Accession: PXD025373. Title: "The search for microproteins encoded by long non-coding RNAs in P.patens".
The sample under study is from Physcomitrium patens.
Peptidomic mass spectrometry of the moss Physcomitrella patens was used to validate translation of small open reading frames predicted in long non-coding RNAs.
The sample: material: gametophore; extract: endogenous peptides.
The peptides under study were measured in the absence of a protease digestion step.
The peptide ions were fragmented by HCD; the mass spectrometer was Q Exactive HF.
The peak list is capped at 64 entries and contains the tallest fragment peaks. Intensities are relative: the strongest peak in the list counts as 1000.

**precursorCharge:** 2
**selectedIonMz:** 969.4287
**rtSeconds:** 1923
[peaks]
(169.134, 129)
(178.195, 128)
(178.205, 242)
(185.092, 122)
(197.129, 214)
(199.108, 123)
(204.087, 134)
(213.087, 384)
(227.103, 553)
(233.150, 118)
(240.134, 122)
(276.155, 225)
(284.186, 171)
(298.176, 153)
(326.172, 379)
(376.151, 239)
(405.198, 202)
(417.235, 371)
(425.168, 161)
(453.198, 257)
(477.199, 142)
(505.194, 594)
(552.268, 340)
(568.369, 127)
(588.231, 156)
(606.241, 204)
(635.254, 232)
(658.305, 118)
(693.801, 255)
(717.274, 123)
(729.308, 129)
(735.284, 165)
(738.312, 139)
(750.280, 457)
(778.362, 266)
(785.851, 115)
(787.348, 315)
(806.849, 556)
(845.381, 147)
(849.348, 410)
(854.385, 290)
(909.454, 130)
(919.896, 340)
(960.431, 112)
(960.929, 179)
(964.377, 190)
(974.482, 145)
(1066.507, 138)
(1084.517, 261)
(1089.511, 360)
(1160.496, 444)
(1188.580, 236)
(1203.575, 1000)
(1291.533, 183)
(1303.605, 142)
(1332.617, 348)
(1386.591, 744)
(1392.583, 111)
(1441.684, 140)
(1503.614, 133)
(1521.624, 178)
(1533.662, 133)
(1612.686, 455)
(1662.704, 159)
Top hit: ETPDYEPESKTDEPSIT (probable)
Modifications: none; Theoretical neutral mass: 1936.8426 Da; Share of listed intensity explained: 34%; Bonds covered: 6 of 16; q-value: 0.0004; Source protein: Uncharacterized protein (LOC112275912, A0A2K1IJ93); Location: 148-164; Measured neutral mass: 1936.843 Da
What each peak is:
b2-H2O 213.087
y2 233.150
int(PSI) 298.176
int(PDY) 376.151
y4 417.235
b4-H2O 425.168
int(TPDY) 477.199
int(PDYE) 505.194
b5-H2O 588.231
b5 606.241
y12-NH3++ 658.305
b6-H2O 717.274
b6 735.284
y15-H2O++ 845.381
y15++ 854.385
precursor-H2O++ 960.431
precursor-H2O++ isotope 960.929
y11 1203.575
y12 1332.617
b12 1392.583
b13-H2O 1503.614
b13 1521.624